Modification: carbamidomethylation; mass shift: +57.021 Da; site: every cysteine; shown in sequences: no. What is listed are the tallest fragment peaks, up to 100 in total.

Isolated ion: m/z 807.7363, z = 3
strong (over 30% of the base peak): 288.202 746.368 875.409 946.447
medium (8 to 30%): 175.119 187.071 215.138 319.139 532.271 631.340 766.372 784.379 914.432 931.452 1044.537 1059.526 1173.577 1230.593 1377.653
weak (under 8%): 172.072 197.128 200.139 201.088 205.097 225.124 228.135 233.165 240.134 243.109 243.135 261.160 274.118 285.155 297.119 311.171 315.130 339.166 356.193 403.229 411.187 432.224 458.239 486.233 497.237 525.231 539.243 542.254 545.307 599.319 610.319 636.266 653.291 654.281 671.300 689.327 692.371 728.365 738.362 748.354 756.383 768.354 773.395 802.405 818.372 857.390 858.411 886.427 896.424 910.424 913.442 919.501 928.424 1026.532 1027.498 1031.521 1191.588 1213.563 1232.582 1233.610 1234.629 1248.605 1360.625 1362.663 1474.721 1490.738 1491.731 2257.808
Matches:
- EIGEQNIFLFGNLAEDVEDIR: 99%
Modifications: none; Formula: C107H165N27O37; Calculated mass: 2420.1860 Da; Explained intensity: 89%; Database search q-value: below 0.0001; Protein match: Alpha-1,4 glucan phosphorylase (SMACR_09126, A0A8S8ZGG3); Taxon: Sordaria macrospora; Order taken from the database: E1-I2, G3-N6
Assignments:
y1	175.119
y2	288.202
y3	403.229
y4	532.271
y5	631.340
y6	746.368
y7	875.409
y8	946.447
y9	1059.526
y10	1173.577
y11	1230.593
y12	1377.653
y12++	689.327
y13	1490.738
b2	243.135
b6	671.300
b7	784.379
b8	931.452
b9	1044.537
b10	1191.588
b11	1248.605
b12	1362.663
y6-H2O	728.365
y7-H2O	857.390
y8-H2O	928.424
y11-NH3	1213.563
y12-NH3	1360.625
b2-H2O	225.124
b4-H2O	411.187
b5-H2O	539.243
b6-H2O	653.291
b6-NH3	654.281
b7-H2O	766.372
b8-H2O	913.442
b8-NH3	914.432
b9-H2O	1026.532
b9-NH3	1027.498
a2	215.138
a7	756.383
internal GN	172.072
internal GE	187.071
internal NI-CO	200.139
internal AE	201.088
internal FG	205.097
internal NI	228.135
internal IF-CO	233.165
internal QN	243.109
internal IF	261.160
internal GNL	285.155
internal GEQ-H2O	297.119
internal GEQ	315.130
internal FGN	319.139
internal QNI	356.193
internal LFGN	432.224
y13 isotope	1491.731

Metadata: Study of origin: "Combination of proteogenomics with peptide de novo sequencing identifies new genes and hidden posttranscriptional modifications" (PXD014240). The biological material was derived from Sordaria macrospora. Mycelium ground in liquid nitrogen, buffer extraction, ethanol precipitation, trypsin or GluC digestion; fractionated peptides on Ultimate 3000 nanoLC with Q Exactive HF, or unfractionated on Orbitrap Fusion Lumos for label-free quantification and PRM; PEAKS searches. Conditions of this sample: strain: R19027 (wild type); genotype: wild type; genome: PRJNA391581; material: mycelium; time: 7 days; medium: BMM liquid medium; method: trypsin digestion, pH 8. Protease used: trypsin.